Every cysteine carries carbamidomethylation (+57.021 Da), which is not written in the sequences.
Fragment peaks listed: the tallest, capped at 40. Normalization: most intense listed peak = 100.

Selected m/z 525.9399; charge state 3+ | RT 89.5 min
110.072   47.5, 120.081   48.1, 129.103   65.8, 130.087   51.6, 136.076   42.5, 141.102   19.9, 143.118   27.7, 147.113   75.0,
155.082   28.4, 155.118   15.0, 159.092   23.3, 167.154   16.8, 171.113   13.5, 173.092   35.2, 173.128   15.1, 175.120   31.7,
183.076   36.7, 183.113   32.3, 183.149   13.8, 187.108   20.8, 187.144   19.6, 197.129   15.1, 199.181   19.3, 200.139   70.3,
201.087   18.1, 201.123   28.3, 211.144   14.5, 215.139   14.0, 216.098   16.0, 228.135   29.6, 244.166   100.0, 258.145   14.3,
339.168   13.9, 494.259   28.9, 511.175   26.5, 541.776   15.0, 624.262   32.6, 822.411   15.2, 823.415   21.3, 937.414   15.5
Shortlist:
- EDHELPAEVQALPK, 90%
PTMs: none
Elemental formula: C69H110N18O24
Intensity explained: 34%
Cleavages seen: 4 of 13
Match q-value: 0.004
Species: Caenorhabditis elegans
Precursor neutral mass: 1574.798 Da
Stretches of unproven order: E1-E4, P6-L12
Interpreted peaks:
| m/z | ion |
|---|---|
| 110.072 | Imm-H |
| 129.103 | y1-H2O |
| 130.087 | y1-NH3 |
| 147.113 | y1 |
| 244.166 | y2 |
| 511.175 | b4 |
| 624.262 | b5 |

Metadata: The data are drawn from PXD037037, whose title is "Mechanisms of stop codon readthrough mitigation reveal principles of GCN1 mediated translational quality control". Organisms in this study: Caenorhabditis elegans and Homo sapiens. Enzymatic digestion was performed using trypsin. Recorded with HCD fragmentation (instrument: Q Exactive HF).